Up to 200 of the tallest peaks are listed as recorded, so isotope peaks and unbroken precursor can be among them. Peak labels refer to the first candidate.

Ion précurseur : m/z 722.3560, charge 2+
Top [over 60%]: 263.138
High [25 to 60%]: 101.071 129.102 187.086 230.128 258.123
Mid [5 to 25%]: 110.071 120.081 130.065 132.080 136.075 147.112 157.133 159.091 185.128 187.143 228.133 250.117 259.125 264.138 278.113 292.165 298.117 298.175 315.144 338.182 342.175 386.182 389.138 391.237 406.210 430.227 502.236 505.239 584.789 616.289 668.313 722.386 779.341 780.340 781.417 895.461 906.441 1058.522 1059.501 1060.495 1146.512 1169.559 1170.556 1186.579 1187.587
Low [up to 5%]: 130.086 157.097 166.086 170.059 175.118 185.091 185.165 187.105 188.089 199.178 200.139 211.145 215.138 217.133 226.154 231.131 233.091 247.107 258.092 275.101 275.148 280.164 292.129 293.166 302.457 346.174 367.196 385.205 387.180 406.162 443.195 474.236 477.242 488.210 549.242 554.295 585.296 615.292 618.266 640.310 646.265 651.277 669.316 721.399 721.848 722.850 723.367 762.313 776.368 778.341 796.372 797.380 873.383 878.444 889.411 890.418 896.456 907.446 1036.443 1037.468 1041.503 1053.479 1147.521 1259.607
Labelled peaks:
m/z 166.09: y1+
m/z 263.14: y2+
m/z 391.24: y3+
m/z 554.30: y4+
m/z 781.42: y6+
m/z 895.46: y7+
m/z 1058.52: y8+
m/z 1186.58: y9+
m/z 258.12: b2+
m/z 386.18: b3+
m/z 549.24: b4+
m/z 776.37: b6+
m/z 1053.48: b8+
m/z 878.44: y7-NH3+
m/z 1041.50: y8-NH3+
m/z 1169.56: y9-NH3+
m/z 646.27: b5-NH3+
m/z 873.38: b7-NH3+
m/z 1036.44: b8-NH3+
m/z 230.13: a2+
m/z 342.18: internal-NLN
m/z 406.21: internal-NYK
m/z 505.24: internal-YNLN
m/z 101.07: Imm-Q
m/z 120.08: Imm-F
m/z 136.08: Imm-Y
m/z 159.09: Imm-W
m/z 231.13: a2+ 13C
m/z 259.13: b2+ 13C
m/z 896.46: y7+ 13C
m/z 1170.56: y9-NH3+ 13C
m/z 1187.59: y9+ 13C
Call: AWQYNLNYKPF
Confidence: 0.99
Mods: none; Mass error: -0.6 ppm; Intensity explained: 45%; Backbone bonds with an ion: 9 of 10; Observed mass: 1442.697 Da; Termini: one end was not made by the enzyme; Residues the ladder does not order: A1-W2

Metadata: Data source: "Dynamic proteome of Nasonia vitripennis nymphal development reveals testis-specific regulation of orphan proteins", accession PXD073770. The sample is from Nasonia vitripennis. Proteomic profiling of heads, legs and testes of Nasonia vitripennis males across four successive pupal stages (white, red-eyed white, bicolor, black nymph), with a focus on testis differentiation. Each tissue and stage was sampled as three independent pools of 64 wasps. Digestion protease: trypsin. Recorded on Q Exactive HF.